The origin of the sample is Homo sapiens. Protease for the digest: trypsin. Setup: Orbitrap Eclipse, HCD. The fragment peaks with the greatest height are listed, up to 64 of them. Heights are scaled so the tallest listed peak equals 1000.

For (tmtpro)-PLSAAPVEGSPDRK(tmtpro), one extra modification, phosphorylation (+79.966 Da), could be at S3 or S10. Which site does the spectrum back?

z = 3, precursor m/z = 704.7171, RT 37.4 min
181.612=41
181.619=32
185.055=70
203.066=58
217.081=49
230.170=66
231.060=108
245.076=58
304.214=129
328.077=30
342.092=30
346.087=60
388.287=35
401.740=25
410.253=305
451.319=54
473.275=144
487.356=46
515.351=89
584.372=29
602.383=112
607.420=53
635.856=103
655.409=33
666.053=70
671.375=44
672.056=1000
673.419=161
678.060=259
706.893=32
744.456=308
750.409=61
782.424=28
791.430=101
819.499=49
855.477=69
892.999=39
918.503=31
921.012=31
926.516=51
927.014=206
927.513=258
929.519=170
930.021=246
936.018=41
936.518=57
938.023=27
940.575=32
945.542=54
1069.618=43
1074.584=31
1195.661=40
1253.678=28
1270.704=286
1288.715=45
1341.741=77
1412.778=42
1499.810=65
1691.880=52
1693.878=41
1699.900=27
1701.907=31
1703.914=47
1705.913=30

When tested against b(3)+ at 602.383, b(4)+ at 673.419 and b(5)+ at 744.456, the placement at S10 holds and the placement at S3 does not. Position of the modification: S10. Written out: (tmtpro)-PLSAAPVEGS(ph)PDRK(tmtpro).

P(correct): 99%
Fragment ions: [(304.214, "y(2)++"), (401.740, "y(4)-NH3++"), (410.253, "y(4)++"), (451.319, "y(1)+"), (473.275, "y(6)-H3PO4++"), (487.356, "a(2)+"), (515.351, "b(2)+"), (584.372, "b(3)-H2O+"), (602.383, "b(3)+"), (607.420, "y(2)+"), (635.856, "y(9)-H3PO4++"), (655.409, "b(4)-H2O+"), (671.375, "y(10)-H3PO4++"), (672.056, "precursor-H3PO4+++"), (673.419, "b(4)+"), (706.893, "y(11)-H3PO4++"), (744.456, "b(5)+"), (750.409, "y(12)-H3PO4++"), (782.424, "b(13)-H3PO4++"), (819.499, "y(4)+"), (940.575, "b(7)+"), (945.542, "y(6)-H3PO4+"), (1069.618, "b(8)+"), (1074.584, "y(7)-H3PO4+"), (1195.661, "b(10)-H3PO4+"), (1270.704, "y(9)-H3PO4+"), (1341.741, "y(10)-H3PO4+"), (1412.778, "y(11)-H3PO4+"), (1499.810, "y(12)-H3PO4+")]